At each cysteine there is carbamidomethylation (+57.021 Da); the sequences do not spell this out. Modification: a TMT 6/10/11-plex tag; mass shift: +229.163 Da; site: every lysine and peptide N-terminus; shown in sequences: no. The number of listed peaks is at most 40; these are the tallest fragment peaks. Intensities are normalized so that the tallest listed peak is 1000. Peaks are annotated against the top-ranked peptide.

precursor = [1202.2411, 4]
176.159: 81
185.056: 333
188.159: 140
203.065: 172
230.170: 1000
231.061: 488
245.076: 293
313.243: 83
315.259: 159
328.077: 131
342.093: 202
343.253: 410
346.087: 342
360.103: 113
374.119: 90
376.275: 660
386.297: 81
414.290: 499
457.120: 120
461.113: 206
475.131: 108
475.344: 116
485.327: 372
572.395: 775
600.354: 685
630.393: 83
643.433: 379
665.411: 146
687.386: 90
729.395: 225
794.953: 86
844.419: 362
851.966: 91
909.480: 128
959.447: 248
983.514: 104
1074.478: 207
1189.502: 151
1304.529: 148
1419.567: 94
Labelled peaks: 203.065: DD-CO internal, 230.170: intact tag, 231.061: DD internal, 245.076: DE internal, 315.259: a1, 342.093: DED-H2O internal, 343.253: b1, 346.087: DDD internal, 360.103: DED internal, 374.119: DEE internal, 376.275: y1, 386.297: a2, 414.290: b2, 461.113: DDDD internal, 475.131: DEDD internal, 475.344: y2, 485.327: b3, 572.395: y3, 600.354: b4, 643.433: y4, 665.411: y8^2, 687.386: AEEK internal, 729.395: b5, 844.419: b6, 851.966: y11^2, 909.480: y12^2, 959.447: b7, 1074.478: b8, 1189.502: b9, 1304.529: b10, 1419.567: b11
ID: LAADEDDDDDDEEDDDEDDDDDDFDDEEAEEKAPVK 0.99
Mods: only the fixed ones
Calculated monoisotopic mass: 4804.9371 Da
Precursor mass error: -0.4 ppm
Backbone bonds with an ion: 18 of 35
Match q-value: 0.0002

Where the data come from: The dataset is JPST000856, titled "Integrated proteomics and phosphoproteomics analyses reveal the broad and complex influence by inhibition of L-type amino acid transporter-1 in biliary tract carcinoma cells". The analysed material came from Homo sapiens. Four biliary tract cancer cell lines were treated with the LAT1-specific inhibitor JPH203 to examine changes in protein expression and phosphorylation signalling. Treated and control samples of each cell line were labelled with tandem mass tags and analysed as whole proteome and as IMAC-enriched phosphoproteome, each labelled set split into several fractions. Recorded for this sample: strain: KKU-213; material: biliary tract cancer cells; extract: whole proteome. The proteins had been digested by trypsin. Mass spectrometer: Q Exactive.